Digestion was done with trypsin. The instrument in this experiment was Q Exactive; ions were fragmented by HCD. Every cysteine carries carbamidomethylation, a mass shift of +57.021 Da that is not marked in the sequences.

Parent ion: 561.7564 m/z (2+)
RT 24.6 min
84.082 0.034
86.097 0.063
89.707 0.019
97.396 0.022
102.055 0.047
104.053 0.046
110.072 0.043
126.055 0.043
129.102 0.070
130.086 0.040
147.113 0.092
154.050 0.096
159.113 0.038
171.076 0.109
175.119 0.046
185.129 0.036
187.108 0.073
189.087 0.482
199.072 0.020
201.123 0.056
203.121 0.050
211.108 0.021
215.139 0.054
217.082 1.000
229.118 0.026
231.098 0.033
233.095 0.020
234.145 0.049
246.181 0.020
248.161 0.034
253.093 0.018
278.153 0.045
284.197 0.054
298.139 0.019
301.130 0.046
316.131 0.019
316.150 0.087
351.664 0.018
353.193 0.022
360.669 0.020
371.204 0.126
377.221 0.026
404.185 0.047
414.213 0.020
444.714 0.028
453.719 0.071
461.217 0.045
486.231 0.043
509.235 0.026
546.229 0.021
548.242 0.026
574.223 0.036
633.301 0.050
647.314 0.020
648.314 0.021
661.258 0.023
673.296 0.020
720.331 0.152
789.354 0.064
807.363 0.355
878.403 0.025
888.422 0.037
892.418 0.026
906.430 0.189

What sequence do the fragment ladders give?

Precursor at m/z 561.7564 and 2+, hence neutral mass 1121.498 Da.

Start at 19.018 (water plus a proton) and follow the y series from the C-terminus:
y1 147.113: +128.095 = K
y2 234.145: +87.032 = S
y3 371.204: +137.059 = H
y4 486.231: +115.027 = D
y5 633.301: +147.070 = F
y6 720.331: +87.030 = S
y7 807.363: +87.032 = S
y8 906.430: +99.067 = V
How far from the last y ion to MH+? 216.08 = tentatively D + T, or E + S, order unknown

b ladder (N-terminus first), start = proton (1.007):
b2 217.082: +216.075 = tentatively D + T, or E + S, order unknown
b3 316.150: +99.068 = V

Partial sequence: [gap 216.075]VSSFDHSK.

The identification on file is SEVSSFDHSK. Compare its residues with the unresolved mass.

- SE: calculated 216.075, observed 216.075
Its calculated mass is 1121.499 Da, and the precursor gives 1121.498.

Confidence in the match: 99%
Assignments: {"84.082": "imm(K-NH3)", "102.055": "imm(E)", "110.072": "imm(H)", "129.102": "y1-H2O", "130.086": "y1-NH3", "147.113": "y1", "159.113": "int(VS-CO)", "187.108": "int(VS)", "189.087": "a2", "199.072": "b2-H2O", "201.123": "int(EV-CO)", "211.108": "int(EV-H2O)", "217.082": "b2", "229.118": "int(EV)", "234.145": "y2", "253.093": "int(DH)", "298.139": "b3-H2O", "316.150": "b3", "351.664": "y6-H2O^2+", "353.193": "y3-H2O", "360.669": "y6^2+", "371.204": "y3", "404.185": "y7^2+", "444.714": "y8-H2O^2+", "453.719": "y8^2+", "486.231": "y4", "509.235": "y9-H2O^2+", "633.301": "y5", "720.331": "y6", "789.354": "y7-H2O", "807.363": "y7", "888.422": "y8-H2O", "906.430": "y8"}